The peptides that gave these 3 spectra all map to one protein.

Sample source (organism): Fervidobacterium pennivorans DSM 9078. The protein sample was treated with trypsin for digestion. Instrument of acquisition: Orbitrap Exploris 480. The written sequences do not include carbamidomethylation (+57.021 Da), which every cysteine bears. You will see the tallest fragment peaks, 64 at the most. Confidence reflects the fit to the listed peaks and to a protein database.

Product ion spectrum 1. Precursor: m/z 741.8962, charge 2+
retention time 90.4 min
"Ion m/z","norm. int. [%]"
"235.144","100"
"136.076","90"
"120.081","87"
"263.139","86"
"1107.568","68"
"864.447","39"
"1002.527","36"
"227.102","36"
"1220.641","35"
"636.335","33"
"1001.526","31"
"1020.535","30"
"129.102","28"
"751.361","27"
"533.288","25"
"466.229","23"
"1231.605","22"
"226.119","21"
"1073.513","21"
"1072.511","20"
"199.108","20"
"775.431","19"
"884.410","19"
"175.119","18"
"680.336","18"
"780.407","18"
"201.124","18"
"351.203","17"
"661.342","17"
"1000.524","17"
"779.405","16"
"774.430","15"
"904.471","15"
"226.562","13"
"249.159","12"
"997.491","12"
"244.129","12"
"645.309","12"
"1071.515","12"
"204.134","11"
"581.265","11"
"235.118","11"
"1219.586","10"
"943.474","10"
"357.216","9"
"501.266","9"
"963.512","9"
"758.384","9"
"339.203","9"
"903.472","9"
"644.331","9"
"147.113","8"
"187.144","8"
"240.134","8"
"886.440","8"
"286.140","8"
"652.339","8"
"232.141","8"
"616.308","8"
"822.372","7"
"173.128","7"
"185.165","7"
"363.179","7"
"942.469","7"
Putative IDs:
  VYISGVLDGIDFGK	0.99
Fragment matches:
120.081,imm. F
129.102,y1-H2O
136.076,imm. Y
147.113,y1
173.128,IS-CO internal
201.124,IS internal
204.134,y2
226.119,SGV-H2O internal
235.144,a2
244.129,SGV internal
263.139,b2
286.140,LDG internal
351.203,y3
466.229,y4
636.335,y6
751.361,y7
864.447,y8
904.471,b9
963.512,y9
1002.527,y10-H2O
1020.535,y10
1107.568,y11
1220.641,y12

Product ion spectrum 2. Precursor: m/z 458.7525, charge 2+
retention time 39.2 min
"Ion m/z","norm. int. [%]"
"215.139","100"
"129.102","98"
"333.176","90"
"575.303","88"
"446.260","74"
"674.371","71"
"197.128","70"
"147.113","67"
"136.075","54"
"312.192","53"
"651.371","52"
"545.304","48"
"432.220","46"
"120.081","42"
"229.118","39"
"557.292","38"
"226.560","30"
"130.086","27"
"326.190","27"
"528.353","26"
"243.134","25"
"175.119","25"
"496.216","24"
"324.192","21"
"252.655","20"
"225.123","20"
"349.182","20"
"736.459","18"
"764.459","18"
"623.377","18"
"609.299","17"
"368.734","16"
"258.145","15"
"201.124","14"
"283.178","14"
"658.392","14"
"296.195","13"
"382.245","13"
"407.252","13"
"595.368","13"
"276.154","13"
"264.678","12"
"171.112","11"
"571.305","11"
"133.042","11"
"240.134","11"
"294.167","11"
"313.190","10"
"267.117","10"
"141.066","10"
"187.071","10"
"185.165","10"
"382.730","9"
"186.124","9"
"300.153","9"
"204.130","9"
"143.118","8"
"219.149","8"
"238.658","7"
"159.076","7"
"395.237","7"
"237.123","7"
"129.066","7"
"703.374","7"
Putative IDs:
  ELVEIGEK	0.99
Fragment matches:
129.102,y1-H2O
130.086,y1-NH3
147.113,y1
215.139,a2
225.123,b2-H2O
243.134,b2
258.145,y2-H2O
276.154,y2
300.153,EIG internal
324.192,b3-H2O
333.176,y3
446.260,y4
557.292,y5-H2O
575.303,y5
674.371,y6
Probable co-eluting peptide: HRLPFIIM(ox)SSR/3 at m/z 458.26, with y1 175.119, b2 294.167, y3 349.182, b3 407.252, y4 496.216, y5 609.299, b5 651.371, b6 764.459

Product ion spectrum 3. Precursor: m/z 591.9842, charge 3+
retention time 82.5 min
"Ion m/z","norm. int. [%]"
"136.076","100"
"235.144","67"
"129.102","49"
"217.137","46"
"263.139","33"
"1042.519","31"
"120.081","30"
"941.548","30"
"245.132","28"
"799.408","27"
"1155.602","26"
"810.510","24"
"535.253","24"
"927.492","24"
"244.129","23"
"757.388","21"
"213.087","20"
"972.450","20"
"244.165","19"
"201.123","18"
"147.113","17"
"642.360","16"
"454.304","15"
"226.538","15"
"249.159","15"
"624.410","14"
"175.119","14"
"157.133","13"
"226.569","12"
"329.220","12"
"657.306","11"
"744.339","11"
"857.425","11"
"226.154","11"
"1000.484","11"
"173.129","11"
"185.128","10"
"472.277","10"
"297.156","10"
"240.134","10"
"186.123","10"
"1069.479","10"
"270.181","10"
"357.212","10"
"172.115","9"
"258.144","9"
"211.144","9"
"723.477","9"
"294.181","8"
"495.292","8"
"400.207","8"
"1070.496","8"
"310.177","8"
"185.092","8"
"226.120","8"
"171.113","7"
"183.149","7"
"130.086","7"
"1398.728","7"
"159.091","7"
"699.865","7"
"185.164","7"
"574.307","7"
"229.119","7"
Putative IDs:
  VYISGVLDGIDFGKYK	0.99
Fragment matches:
120.081,imm. F
129.102,y1-H2O
130.086,y1-NH3
136.076,imm. Y
147.113,y1
226.120,SGV-H2O internal
235.144,a2
240.134,ISG-H2O internal
244.129,SGV internal
258.144,ISG internal
263.139,b2
270.181,GVL internal
310.177,y2
357.212,ISGV internal
495.292,y4
642.360,y5
699.865,y13++
757.388,y6
927.492,y8
1042.519,y9
1155.602,y10
1398.728,y13

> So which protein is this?
2,3,4,5-tetrahydropyridine-2,6-dicarboxylate N-acetyltransferase (dapH, H9UAB1).

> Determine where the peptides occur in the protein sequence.
VYISGVLDGIDFGK (30-43), VYISGVLDGIDFGKYK (30-45), ELVEIGEK (112-119).

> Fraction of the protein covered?
24 out of 248 residues (10%).